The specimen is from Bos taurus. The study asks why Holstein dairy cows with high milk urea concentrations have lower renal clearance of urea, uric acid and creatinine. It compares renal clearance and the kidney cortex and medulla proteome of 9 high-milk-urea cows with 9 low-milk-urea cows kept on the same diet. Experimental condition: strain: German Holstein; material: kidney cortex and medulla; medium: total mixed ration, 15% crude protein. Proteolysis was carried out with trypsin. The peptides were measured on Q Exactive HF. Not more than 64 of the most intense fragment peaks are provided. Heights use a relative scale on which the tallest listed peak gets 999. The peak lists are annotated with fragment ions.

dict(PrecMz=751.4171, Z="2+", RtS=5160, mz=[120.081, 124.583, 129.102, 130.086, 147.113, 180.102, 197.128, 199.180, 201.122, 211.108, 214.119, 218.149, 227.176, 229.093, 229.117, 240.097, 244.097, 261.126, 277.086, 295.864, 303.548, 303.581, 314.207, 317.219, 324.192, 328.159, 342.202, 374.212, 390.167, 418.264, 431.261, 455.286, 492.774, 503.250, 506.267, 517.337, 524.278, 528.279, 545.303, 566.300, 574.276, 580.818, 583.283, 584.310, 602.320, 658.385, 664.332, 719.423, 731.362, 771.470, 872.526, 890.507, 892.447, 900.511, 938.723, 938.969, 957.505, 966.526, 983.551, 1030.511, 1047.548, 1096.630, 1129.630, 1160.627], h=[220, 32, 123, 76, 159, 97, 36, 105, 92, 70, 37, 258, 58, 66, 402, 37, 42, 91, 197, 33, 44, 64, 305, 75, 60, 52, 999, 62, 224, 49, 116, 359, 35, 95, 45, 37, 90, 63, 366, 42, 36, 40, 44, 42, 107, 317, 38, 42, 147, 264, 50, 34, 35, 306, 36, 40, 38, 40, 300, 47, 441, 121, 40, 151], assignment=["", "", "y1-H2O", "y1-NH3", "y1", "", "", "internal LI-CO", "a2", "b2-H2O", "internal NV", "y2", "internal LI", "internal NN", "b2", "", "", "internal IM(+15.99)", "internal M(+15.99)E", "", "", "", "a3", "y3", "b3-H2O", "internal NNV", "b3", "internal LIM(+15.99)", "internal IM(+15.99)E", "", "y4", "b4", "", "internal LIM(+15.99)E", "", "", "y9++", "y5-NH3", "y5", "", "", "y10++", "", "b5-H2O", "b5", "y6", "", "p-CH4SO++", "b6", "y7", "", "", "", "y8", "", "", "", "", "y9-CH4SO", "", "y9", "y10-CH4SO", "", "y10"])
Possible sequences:
1. (+27.99)-TVLIM(+15.99)ELINNVAK 90%
Theoretical neutral mass: 1500.8222 Da
Precursor mass error: -1.7 ppm
Share of listed intensity explained: 84%
Bonds covered: 11 of 12
Residues whose order the peaks leave open: T1-V2